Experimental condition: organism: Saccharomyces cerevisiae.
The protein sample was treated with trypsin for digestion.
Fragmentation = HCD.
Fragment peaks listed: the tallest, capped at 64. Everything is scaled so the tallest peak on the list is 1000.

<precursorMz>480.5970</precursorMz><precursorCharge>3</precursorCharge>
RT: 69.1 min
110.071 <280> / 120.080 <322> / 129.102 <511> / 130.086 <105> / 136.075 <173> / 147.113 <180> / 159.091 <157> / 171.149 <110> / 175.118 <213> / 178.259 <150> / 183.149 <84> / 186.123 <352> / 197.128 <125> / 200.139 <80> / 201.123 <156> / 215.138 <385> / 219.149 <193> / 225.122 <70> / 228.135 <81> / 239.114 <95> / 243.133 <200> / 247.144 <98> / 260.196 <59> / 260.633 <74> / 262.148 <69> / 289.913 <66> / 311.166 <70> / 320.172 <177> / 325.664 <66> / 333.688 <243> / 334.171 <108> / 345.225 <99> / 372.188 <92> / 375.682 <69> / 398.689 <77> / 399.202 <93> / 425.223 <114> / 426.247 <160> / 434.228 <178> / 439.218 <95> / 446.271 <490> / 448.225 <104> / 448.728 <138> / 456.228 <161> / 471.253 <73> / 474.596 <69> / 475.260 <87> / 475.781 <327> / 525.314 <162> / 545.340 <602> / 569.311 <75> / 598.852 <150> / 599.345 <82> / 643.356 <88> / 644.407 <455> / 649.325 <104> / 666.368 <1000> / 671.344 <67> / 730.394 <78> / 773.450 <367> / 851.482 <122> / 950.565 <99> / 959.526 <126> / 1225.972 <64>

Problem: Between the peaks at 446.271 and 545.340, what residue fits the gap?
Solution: A gap of 99.069 fits valine (V), residue mass 99.068.

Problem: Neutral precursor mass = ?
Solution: 1438.769 Da; that is (m/z − 1.00728) times 3.

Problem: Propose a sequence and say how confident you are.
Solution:
- HTNKWEVVTGIR, 99%

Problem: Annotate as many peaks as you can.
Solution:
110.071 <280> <immonium H> / 120.080 <322> <none> / 129.102 <511> <none> / 130.086 <105> <none> / 136.075 <173> <none> / 147.113 <180> <none> / 159.091 <157> <immonium W> / 171.149 <110> <none> / 175.118 <213> <y1> / 178.259 <150> <none> / 183.149 <84> <none> / 186.123 <352> <none> / 197.128 <125> <none> / 200.139 <80> <none> / 201.123 <156> <none> / 215.138 <385> <none> / 219.149 <193> <none> / 225.122 <70> <none> / 228.135 <81> <none> / 239.114 <95> <b2> / 243.133 <200> <none> / 247.144 <98> <none> / 260.196 <59> <none> / 260.633 <74> <none> / 262.148 <69> <none> / 289.913 <66> <none> / 311.166 <70> <none> / 320.172 <177> <none> / 325.664 <66> <none> / 333.688 <243> <none> / 334.171 <108> <b5^2+> / 345.225 <99> <y3> / 372.188 <92> <none> / 375.682 <69> <none> / 398.689 <77> <b6^2+> / 399.202 <93> <none> / 425.223 <114> <none> / 426.247 <160> <none> / 434.228 <178> <none> / 439.218 <95> <b7-H2O^2+> / 446.271 <490> <y4> / 448.225 <104> <b7^2+> / 448.728 <138> <none> / 456.228 <161> <none> / 471.253 <73> <none> / 474.596 <69> <p-H2O^3+> / 475.260 <87> <none> / 475.781 <327> <none> / 525.314 <162> <none> / 545.340 <602> <y5> / 569.311 <75> <none> / 598.852 <150> <none> / 599.345 <82> <none> / 643.356 <88> <none> / 644.407 <455> <y6> / 649.325 <104> <b5-H2O> / 666.368 <1000> <none> / 671.344 <67> <none> / 730.394 <78> <none> / 773.450 <367> <y7> / 851.482 <122> <none> / 950.565 <99> <none> / 959.526 <126> <y8> / 1225.972 <64> <none>

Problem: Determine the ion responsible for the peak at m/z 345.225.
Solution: m/z 345.225 is due to y3, that is, the last 3 residues (GIR), charge 1+.

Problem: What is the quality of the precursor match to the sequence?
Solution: Since the calculated m/z is 480.5966, the error works out to +0.7 ppm.

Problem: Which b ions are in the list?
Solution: b2, b5, b6 and b7.

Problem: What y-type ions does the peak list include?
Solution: y1, y3, y4, y5, y6, y7 and y8.